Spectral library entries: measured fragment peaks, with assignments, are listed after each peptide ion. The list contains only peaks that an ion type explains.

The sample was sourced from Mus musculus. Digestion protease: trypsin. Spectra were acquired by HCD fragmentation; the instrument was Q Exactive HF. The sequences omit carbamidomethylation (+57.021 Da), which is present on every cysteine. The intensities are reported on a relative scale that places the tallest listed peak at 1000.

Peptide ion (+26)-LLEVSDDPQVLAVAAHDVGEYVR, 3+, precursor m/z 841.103
225.196  1000 = a2
253.191  605 = b2
325.188  105 = int PQV
382.234  484 = b3
722.383  200 = y6
862.452  342 = y16++
862.960  399 = y16++ 13C
974.470  245 = y8
1021.002  190 = y19++
1045.504  174 = y9
1116.539  258 = y10
1191.597  147 = y22++
1215.604  172 = y11
1286.644  303 = y12
1306.671  127 = b12
1399.711  336 = y13
Estimated confidence: probable, 85%